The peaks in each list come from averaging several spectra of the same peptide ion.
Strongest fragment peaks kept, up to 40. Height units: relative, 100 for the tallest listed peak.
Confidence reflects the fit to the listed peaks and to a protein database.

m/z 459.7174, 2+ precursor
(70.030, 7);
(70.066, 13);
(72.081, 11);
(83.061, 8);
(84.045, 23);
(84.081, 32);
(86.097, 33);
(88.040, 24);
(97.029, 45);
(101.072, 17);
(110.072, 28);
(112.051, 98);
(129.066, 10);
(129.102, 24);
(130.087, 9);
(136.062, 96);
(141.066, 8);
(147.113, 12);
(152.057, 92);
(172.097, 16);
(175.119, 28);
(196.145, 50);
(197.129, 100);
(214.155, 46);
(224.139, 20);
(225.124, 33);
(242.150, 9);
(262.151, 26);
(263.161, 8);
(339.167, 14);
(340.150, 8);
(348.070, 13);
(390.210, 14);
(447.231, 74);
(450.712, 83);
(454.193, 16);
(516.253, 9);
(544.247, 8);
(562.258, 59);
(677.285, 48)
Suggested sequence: QLDN[Deamidated]GQSR
Confidence: secure
Mods: deamidation on N4
Calculated mass: 917.4203 Da
Share of listed intensity explained: 46%
Bonds covered: 6 of 7
From protein: Aspartate-semialdehyde dehydrogenase (asd, P0A9Q9)
Location: 233-240
Species: Escherichia coli
Residues the ladder does not order: Q1-L2
Peak identities:
p-18^2+: 450.712
y4: 447.231
y5: 562.258
y6: 677.285
a2: 214.155
imm L/I: 86.097
b2-17: 225.124
y1: 175.119
y2: 262.151
imm D: 88.040
imm Q-17: 84.045
b2-18: 224.139
a1: 101.072
b4-18: 454.193
y3: 390.210
b3-18: 339.167
b2: 242.150
b3-17: 340.150
y5-18: 544.247

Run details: The sample was obtained from Escherichia coli. Fragmentation method: HCD.